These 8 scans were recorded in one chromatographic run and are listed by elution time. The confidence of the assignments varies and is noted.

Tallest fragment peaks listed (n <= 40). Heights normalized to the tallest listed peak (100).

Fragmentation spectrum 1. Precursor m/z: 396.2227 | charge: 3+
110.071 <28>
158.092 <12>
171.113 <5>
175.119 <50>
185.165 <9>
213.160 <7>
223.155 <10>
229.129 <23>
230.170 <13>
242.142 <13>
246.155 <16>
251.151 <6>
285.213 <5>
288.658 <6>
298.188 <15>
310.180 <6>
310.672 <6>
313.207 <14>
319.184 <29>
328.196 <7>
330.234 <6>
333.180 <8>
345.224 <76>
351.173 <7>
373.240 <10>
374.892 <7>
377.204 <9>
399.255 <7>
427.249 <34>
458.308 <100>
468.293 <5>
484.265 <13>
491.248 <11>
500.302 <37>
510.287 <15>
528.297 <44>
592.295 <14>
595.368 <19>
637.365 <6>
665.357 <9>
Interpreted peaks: y4 = 458.308, y3 = 345.224, y1 = 175.119, b3-CH4SO = 528.297, b2-CH4SO = 427.249, immonium H = 110.071, y2-NH3 = 229.129, y5 = 595.368, y2 = 246.155, y5 2+ = 298.188, b3 = 592.295, cleaved tag = 230.170, y1-NH3 = 158.092, b2 = 491.248, internal HI-CO = 223.155, internal IV-CO = 185.165, b4-CH4SO = 665.357, b1 = 377.204, precursor-CH4SO 3+ = 374.892, y3-NH3 = 328.196, internal IV = 213.160, internal HI = 251.151, internal VA = 171.113
Likeliest peptide: [+229.1629]-M[+15.9949]NTHIVAR
Certainty: 0.99
Could also be: none in contention
Calculated monoisotopic mass: 1185.6491 Da
Precursor error: -2.4 ppm

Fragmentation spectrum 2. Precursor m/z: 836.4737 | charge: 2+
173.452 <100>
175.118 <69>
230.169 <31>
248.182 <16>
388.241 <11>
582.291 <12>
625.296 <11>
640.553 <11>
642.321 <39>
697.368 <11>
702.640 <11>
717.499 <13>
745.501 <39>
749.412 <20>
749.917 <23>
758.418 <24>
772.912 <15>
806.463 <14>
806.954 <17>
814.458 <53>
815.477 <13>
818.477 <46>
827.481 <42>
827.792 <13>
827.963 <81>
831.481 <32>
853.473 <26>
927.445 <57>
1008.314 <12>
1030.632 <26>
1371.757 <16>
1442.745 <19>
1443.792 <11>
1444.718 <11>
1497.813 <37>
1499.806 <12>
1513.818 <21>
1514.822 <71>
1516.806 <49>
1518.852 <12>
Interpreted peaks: precursor-NH3 2+ = 827.963, y1 = 175.118, y9 = 927.445, precursor-H2O 2+ = 827.481, b3 = 745.501, y6 = 642.321, b11 = 1497.813, cleaved tag = 230.169, b6 = 1030.632, b11 2+ isotope = 749.917, b11 2+ = 749.412, y11 = 1371.757, a3 = 717.499, b2 = 388.241, y6-NH3 = 625.296
Likeliest peptide: [+229.1629]-ASK[+229.1629]PSTPPTGDR
Certainty: 0.90
Could also be: none in contention
Calculated monoisotopic mass: 1670.9357 Da
Precursor error: -1.7 ppm

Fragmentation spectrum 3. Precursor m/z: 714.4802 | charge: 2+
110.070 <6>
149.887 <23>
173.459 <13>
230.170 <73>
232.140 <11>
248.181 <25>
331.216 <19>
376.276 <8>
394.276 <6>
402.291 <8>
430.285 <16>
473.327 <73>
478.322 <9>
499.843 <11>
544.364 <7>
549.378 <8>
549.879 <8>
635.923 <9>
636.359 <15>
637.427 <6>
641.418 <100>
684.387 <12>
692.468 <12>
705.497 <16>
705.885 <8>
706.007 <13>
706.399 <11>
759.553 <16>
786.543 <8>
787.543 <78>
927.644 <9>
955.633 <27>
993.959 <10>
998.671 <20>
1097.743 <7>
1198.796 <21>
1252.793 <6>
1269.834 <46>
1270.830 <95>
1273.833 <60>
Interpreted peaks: y4 = 641.418, b3 = 787.543, cleaved tag = 230.170, y2 = 473.327, b5 = 955.633, y5 = 998.671, b1 = 331.216, a3 = 759.553, b2 = 430.285, y5 2+ = 499.843, b5 2+ = 478.322, a5 = 927.644, y6 2+ isotope = 549.879, y1 = 376.276, a2 = 402.291, y6 2+ = 549.378, y3 = 544.364, y6 = 1097.743
Likeliest peptide: [+229.1629]-TVK[+229.1629]PAPK[+229.1629]
Certainty: 0.99
Could also be: none in contention
Calculated monoisotopic mass: 1426.9480 Da
Precursor error: -1.5 ppm

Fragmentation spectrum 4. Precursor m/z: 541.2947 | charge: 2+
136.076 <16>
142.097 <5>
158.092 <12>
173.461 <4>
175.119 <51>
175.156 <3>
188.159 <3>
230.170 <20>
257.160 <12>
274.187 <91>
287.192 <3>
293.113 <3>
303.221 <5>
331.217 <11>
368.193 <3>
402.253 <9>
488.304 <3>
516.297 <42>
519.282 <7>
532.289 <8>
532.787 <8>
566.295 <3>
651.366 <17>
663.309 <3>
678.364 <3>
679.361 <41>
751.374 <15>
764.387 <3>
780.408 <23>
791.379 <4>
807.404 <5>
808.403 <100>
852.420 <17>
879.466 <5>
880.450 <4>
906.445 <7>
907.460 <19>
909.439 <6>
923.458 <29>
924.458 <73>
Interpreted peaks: b5 = 808.403, y2 = 274.187, y1 = 175.119, b3 = 516.297, b4 = 679.361, a5 = 780.408, cleaved tag = 230.170, a4 = 651.366, immonium Y = 136.076, y6 = 751.374, y2-NH3 = 257.160, y1-NH3 = 158.092, b1 = 331.217, b2 = 402.253, precursor-NH3 2+ = 532.787, precursor-H2O 2+ = 532.289, a1 = 303.221, b5-NH3 = 791.379, y5-NH3 = 663.309, y4 = 566.295, a3 = 488.304, internal YE = 293.113
Likeliest peptide: [+229.1629]-TANYEVR
Certainty: 0.99
Could also be: none in contention
Calculated monoisotopic mass: 1080.5767 Da
Precursor error: -1.7 ppm

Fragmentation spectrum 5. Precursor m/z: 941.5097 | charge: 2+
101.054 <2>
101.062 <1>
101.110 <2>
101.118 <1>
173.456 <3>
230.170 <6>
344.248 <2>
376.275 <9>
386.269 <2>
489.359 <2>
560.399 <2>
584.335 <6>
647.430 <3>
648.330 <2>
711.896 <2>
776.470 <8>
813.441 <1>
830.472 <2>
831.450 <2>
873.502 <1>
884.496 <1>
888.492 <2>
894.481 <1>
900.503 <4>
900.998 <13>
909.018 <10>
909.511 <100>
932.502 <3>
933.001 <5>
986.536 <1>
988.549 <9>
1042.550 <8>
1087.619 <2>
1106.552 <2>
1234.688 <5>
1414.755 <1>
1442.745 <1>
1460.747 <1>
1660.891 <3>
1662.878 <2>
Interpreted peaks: precursor-CH4SO 2+ = 909.511, y1 = 376.275, y7 = 988.549, y5 = 776.470, b7-CH4SO = 1042.550, cleaved tag = 230.170, b3-CH4SO = 584.335, y9 = 1234.688, precursor-NH3 2+ = 933.001, precursor-H2O 2+ = 932.502, y4 = 647.430, b3 = 648.330, y2 = 489.359, b5-CH4SO = 830.472, b1 = 386.269, b7 = 1106.552, y3 = 560.399, y8 = 1087.619, b11-CH4SO = 1442.745
Likeliest peptide: [+229.1629]-RM[+15.9949]DFVPDESAIK[+229.1629]
Certainty: 0.99
Could also be: none in contention
Calculated monoisotopic mass: 1881.0072 Da
Precursor error: -1.2 ppm

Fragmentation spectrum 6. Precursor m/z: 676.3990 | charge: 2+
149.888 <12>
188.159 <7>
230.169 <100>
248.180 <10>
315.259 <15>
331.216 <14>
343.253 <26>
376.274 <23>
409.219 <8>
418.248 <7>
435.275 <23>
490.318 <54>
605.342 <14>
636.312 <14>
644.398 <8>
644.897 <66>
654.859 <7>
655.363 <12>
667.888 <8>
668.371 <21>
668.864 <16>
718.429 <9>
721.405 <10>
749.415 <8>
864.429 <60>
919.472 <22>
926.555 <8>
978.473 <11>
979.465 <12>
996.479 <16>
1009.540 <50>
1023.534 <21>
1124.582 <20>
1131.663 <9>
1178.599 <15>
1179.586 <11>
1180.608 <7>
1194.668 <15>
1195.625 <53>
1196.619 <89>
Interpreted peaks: cleaved tag = 230.169, y10 = 1009.540, b1 = 343.253, a1 = 315.259, precursor-NH3 2+ = 667.888, y4-NH3 = 409.219, b7 = 926.555
Likeliest peptide: [+229.1629]-LPSNVVSPPGR
Certainty: 0.60
Could also be: none in contention

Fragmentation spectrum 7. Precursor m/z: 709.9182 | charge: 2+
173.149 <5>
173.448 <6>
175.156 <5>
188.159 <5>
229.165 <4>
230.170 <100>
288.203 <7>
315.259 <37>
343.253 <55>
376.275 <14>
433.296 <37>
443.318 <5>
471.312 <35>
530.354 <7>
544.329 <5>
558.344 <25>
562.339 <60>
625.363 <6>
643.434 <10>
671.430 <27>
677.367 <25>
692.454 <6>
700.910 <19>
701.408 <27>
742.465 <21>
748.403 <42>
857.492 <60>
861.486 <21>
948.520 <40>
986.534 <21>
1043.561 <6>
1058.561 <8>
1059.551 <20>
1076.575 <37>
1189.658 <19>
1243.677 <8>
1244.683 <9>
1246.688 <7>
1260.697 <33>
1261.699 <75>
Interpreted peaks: cleaved tag = 230.170, b6 = 857.492, y3 = 562.339, b1 = 343.253, y5 = 748.403, y7 = 948.520, a1 = 315.259, y2 = 433.296, y8 = 1076.575, b2 = 471.312, precursor-NH3 2+ = 701.408, b4 = 671.430, y4 = 677.367, b3 = 558.344, y6 = 861.486, b5 = 742.465, b7 = 986.534, y8-NH3 = 1059.551, precursor-H2O 2+ = 700.910, y1 = 376.275, a4 = 643.434, y8-H2O = 1058.561, a3 = 530.354, b8 = 1043.561, a2 = 443.318, y3-H2O = 544.329
Likeliest peptide: [+229.1629]-IQSLADEGK[+229.1629]
Certainty: 0.99
Could also be: none in contention
Calculated monoisotopic mass: 1417.8182 Da
Precursor error: +2.5 ppm

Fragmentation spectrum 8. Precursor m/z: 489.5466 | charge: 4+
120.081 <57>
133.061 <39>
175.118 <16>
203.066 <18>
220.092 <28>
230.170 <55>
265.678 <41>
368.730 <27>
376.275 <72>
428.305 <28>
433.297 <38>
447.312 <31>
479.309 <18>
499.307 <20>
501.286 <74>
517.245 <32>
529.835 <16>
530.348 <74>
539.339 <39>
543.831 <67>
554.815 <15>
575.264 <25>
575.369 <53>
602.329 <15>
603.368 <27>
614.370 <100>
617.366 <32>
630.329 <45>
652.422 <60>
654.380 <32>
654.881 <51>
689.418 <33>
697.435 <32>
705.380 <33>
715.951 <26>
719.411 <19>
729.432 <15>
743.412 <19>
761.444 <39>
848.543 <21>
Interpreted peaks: y1 = 376.275, b5 2+ = 543.831, immonium F = 120.081, cleaved tag = 230.170, y4 = 575.369, b6 2+ = 617.366, y2 = 447.312, b8 2+ = 719.411, b4 2+ = 479.309
Likeliest peptide: [+229.1629]-LK[+229.1629]QEEFFGAAK[+229.1629]
Certainty: 0.99
Could also be: none in contention
Calculated monoisotopic mass: 1954.1496 Da
Precursor error: +3.9 ppm

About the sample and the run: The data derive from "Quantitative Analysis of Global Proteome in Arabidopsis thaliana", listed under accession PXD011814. Material from Arabidopsis thaliana was analysed. Sample conditions: material: seedling. Proteolysis: trypsin. Which instrument and fragmentation? Q Exactive and HCD.